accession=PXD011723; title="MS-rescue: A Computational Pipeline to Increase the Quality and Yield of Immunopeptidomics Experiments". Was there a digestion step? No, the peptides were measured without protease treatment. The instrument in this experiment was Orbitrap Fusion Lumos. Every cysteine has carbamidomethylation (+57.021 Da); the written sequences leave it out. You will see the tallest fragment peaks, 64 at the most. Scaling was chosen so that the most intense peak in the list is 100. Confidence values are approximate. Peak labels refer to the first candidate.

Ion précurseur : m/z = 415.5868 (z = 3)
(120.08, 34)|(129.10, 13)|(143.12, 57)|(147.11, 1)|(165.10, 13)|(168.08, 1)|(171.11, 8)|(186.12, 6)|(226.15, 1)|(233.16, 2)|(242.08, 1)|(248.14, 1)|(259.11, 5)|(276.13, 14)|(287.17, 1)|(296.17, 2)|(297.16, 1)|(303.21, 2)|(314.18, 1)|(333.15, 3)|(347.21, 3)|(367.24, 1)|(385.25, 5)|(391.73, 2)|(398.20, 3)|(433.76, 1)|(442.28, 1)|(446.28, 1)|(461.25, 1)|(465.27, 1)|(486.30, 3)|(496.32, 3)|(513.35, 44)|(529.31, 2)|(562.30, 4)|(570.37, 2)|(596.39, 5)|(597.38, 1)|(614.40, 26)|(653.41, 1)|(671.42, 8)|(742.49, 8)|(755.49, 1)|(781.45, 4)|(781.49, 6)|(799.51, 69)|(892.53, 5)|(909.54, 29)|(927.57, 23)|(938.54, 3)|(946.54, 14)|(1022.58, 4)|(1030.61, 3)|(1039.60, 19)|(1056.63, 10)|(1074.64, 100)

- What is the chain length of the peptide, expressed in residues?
  Residue count: 11.

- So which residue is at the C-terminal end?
  The residue is lysine (K).

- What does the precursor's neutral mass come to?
  1243.739 Da = 3 × (m/z − 1.00728).

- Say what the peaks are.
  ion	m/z
y1	147.11
y2	303.21
y4	513.35
y5	614.40
y6	742.49
y7	799.51
y8	927.57
y9	1074.64
b2	171.11
y1-H2O	129.10
y4-NH3	496.32
y5-H2O	596.39
y9-H2O	1056.63
y9-NH3(2+)	529.31
a2	143.12
internal-GK	186.12
internal-FQ-CO	248.14
internal-FQ	276.13
internal-GKT	287.17
internal-QGK	314.18
internal-FQG	333.15
internal-PLR	367.24
internal-FQGK	461.25
immonium F	120.08

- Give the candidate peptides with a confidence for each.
  GLFQGKTPLRK
Estimated confidence: 0.99

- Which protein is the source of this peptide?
  Targeting protein for Xklp2 (TPX2, Q9ULW0), residues 53 to 63.

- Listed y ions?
  y1, y2, y4, y5, y6, y7, y8 and y9.

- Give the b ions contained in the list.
  b2.

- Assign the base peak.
  The identity of the m/z 1074.64 peak is y9: the last 9 residues (FQGKTPLRK), charge 1+.